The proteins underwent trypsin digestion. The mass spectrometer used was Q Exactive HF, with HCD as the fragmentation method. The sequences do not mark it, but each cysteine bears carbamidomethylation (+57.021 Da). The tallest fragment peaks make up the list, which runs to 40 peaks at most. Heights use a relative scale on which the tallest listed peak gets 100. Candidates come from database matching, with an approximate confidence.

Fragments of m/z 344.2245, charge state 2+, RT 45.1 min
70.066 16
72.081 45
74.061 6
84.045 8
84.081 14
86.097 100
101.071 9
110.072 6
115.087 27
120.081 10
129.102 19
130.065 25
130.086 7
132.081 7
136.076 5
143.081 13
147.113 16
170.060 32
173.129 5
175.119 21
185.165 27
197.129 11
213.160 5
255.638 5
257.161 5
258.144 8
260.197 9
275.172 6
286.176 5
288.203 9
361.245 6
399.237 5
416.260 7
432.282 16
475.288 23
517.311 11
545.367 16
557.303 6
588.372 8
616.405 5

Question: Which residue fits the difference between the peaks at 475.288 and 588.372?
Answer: For a gap of 113.084, the match is leucine or isoleucine (L/I), with residue mass 113.084.

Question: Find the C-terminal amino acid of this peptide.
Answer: Lysine (K)

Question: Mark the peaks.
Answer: 147.113 [y1], 260.197 [y2], 475.288 [y5], 588.372 [y6], 213.160 [b2], 129.102 [y1-H2O], 130.086 [y1-NH3], 286.176 [y6-NH3++], 185.165 [a2], 258.144 [int(LSG)], 72.081 [imm(V)], 84.081 [imm(K-NH3)], 86.097 [imm(L/I)]

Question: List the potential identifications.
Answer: VLSGALK
Confidence: 90%
Close rivals: nothing close